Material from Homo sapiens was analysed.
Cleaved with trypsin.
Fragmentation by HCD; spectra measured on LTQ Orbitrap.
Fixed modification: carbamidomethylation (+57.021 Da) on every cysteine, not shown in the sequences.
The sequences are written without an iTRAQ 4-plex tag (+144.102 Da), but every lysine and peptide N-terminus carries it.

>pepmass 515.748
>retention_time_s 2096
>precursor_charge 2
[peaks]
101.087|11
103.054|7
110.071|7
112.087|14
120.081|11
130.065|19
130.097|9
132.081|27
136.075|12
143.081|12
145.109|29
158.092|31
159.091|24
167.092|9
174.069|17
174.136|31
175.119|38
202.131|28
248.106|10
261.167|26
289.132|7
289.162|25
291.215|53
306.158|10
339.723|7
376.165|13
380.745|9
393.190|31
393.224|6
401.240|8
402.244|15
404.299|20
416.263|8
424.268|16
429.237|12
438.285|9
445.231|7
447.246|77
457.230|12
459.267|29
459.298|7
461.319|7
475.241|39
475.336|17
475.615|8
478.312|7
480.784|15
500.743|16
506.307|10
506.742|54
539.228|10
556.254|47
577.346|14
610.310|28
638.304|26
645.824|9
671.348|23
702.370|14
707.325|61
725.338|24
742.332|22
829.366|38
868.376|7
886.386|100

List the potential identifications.
GSWYSMR
Est. probability: 99%

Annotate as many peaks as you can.
a3 447.246
b5-H2O 707.325
precursor-H2O^2 506.742
y4 556.254
b3 475.241
y1 175.119
y6 829.366
y3 393.190
a1 174.136
y1-NH3 158.092
tag ion 145.109
b1 202.131
a4 610.310
a2 261.167
b4 638.304
b2 289.162
immonium W 159.091
b5 725.338
y5 742.332
immonium R-NH3 112.087
y3-NH3 376.165
immonium Y 136.075
b3-H2O 457.230
y4-NH3 539.228
y2 306.158
y2-NH3 289.132

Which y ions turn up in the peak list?
y1, y2, y3, y4, y5 and y6.

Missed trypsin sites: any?
Missed cleavages: none.